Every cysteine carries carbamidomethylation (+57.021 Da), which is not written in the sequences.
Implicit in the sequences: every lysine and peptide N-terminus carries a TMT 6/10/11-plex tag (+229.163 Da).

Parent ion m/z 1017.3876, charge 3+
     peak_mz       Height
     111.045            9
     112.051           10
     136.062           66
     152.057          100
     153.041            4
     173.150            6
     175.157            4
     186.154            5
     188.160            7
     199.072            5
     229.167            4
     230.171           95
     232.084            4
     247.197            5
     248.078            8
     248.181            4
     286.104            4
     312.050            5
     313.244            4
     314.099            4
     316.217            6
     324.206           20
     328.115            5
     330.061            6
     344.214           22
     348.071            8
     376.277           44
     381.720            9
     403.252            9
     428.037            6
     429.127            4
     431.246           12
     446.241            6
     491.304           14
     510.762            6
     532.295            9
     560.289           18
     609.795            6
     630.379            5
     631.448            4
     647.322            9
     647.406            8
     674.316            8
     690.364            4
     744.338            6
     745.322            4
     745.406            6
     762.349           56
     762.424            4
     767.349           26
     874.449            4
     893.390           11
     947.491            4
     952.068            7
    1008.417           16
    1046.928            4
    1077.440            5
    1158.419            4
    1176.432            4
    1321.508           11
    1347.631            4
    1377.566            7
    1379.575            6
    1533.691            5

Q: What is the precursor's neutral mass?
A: It comes to 3049.141 Da, via (m/z − 1.00728) × 3.

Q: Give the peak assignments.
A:
230.17 cleaved tag
316.22 a1
324.21 y3++
344.21 b1
376.28 y1
381.72 y4++
403.25 a2
431.25 b2
446.24 y5++
491.30 y2
510.76 y6++
532.30 a3
560.29 b3
609.80 y8-H3PO4++
630.38 y3-NH3
647.32 b4
647.41 y3
674.32 y9-H3PO4++
744.34 b5-H2O
745.32 b5-NH3
745.41 y4-NH3
762.35 b5
767.35 y11-H3PO4++
874.45 y5-NH3
893.39 b6
1008.42 b7
1077.44 b8-H3PO4
1321.51 b10-H3PO4
1347.63 y9-H3PO4
1533.69 y11-H3PO4

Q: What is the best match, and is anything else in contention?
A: NSESDMDS[+79.9663]EDGEES[+79.9663]EEEDRDK - secure

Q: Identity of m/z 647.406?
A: The signal at m/z 647.406 corresponds to y3, namely the last 3 residues (RDK), charge 1+.

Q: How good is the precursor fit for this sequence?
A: A theoretical m/z of 1017.3843 puts the error at +3.3 ppm.

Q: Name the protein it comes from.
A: Myb-binding protein 1A (Mybbp1a, Q7TPV4), residues 729 to 749.

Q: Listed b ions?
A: b1, b2, b3, b4, b5, b6 and b7.